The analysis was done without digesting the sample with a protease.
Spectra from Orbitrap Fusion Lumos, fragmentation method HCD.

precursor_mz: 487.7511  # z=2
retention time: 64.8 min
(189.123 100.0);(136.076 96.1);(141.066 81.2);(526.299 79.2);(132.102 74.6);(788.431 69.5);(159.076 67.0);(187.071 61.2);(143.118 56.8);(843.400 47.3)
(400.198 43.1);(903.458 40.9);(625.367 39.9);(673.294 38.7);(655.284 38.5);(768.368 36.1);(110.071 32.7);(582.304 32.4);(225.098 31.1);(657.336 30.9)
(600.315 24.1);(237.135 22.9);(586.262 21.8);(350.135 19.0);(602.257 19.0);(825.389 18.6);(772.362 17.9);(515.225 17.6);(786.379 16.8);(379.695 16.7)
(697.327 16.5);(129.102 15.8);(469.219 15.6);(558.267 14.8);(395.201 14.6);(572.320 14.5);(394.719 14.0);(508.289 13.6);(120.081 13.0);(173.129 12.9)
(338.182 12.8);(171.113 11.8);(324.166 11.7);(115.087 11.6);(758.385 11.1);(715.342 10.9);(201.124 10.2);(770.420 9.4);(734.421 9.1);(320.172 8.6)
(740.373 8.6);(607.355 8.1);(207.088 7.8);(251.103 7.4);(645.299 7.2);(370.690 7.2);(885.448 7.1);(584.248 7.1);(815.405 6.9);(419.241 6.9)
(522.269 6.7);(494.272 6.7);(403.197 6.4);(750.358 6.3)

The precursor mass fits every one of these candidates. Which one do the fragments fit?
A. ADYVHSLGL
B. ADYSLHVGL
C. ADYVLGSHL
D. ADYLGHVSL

Option: A; peptide: ADYVHSLGL.

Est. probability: 0.99
Ion assignments:
* 189.123 = y2
* 136.076 = imm. Y
* 526.299 = y5
* 132.102 = y1
* 788.431 = y7
* 159.076 = a2
* 187.071 = b2
* 843.400 = b8
* 400.198 = int(YVH)
* 903.458 = y8
* 625.367 = y6
* 673.294 = b6
* 655.284 = b6-H2O
* 768.368 = b7-H2O
* 110.071 = imm. H
* 225.098 = int(HS)
* 237.135 = int(VH)
* 586.262 = b5
* 350.135 = b3
* 825.389 = b8-H2O
* 515.225 = int(DYVH)
* 786.379 = b7
* 558.267 = a5
* 395.201 = int(HSLG)
* 394.719 = y7++
* 508.289 = y5-H2O
* 173.129 = int(SL-CO)
* 338.182 = int(HSL)
* 171.113 = y2-H2O
* 324.166 = int(VHS)
* 758.385 = a7
* 201.124 = int(SL)
* 770.420 = y7-H2O
* 320.172 = int(HSL-H2O)
* 607.355 = y6-H2O
* 207.088 = int(HS-H2O)
* 645.299 = a6
* 885.448 = y8-H2O
* 815.405 = a8